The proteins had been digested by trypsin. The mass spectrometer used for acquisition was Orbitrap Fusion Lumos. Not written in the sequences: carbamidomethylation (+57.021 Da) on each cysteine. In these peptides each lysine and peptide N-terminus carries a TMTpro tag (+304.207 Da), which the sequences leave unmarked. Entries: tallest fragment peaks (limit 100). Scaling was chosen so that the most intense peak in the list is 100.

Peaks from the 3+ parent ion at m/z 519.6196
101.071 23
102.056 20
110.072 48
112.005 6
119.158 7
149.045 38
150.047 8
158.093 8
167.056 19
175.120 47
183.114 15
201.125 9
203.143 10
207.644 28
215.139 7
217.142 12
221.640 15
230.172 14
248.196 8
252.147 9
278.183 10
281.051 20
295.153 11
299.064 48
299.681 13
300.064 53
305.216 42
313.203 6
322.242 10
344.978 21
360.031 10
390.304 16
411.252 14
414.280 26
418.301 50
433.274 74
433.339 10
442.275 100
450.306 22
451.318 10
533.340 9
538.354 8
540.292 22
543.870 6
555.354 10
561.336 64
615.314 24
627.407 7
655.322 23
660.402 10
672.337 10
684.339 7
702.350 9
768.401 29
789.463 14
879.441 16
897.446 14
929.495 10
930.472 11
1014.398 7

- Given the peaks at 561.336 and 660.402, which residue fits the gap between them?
  The step is 99.066; valine (V) has residue mass 99.068 and matches it.

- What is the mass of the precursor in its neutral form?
  Result 1555.837 Da; calc: (m/z − 1.00728) × 3.

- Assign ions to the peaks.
  175.120 y1 +R | 411.252 y3 +VH | 540.292 y4 +E | 655.322 y5 +D | 768.401 y6 +L | 897.446 y7 +E | 433.274 b1 +Q | 561.336 b2 +Q | 660.402 b3 +V | 158.093 y1-NH3 | 295.153 y2-NH3 | 879.441 y7-H2O | 533.340 a2 | 101.071 immonium Q | 102.056 immonium E | 110.072 immonium H | 305.216 whole tag

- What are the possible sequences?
  1. QQVELDEVHR	secure

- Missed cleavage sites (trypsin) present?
  No, none.

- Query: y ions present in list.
  y1, y3, y4, y5, y6 and y7.